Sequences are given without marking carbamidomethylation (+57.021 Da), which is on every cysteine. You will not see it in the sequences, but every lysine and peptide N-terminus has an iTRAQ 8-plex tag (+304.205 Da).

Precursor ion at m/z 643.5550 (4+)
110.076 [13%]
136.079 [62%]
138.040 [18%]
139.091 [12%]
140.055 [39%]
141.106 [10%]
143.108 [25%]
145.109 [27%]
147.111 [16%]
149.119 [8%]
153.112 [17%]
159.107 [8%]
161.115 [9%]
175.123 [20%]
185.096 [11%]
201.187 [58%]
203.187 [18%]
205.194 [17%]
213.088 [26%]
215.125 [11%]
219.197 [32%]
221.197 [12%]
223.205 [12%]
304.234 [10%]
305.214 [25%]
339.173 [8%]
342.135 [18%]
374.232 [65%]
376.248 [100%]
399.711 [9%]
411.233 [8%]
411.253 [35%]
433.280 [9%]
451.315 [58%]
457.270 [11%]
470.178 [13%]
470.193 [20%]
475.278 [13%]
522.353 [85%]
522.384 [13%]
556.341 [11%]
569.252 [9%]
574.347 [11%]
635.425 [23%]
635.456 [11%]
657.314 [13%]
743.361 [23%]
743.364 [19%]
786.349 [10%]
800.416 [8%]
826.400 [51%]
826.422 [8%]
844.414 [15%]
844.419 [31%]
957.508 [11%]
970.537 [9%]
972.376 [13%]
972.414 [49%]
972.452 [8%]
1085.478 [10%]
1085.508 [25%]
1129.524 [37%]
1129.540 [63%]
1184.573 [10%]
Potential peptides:
#1 APTASSPDEQVVIGEEMDHVR (high)
Molecular formula: C101[13C]7H175N30[15N]O39S
Theoretical neutral mass: 2570.2589 Da
Backbone bonds with an ion: 8 of 20
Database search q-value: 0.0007
Measured neutral mass: 2570.191 Da
Labelled peaks:
m/z 305.214: tag ion
m/z 376.248: b1
m/z 411.253: y3
m/z 556.341: b3-H2O
m/z 574.347: b3
m/z 657.314: y5
m/z 786.349: y6
m/z 972.414: y8
m/z 1085.508: y9
m/z 1184.573: y10

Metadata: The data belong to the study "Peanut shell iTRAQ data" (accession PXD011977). This one is from Arachis hypogaea. Experimental condition: run type: fraction series; material: shell; extract: high-pH reversed-phase peptide fraction; itraq channels: mixed treatment conditions. Enzyme used for proteolysis: trypsin. The instrument was TripleTOF 5600.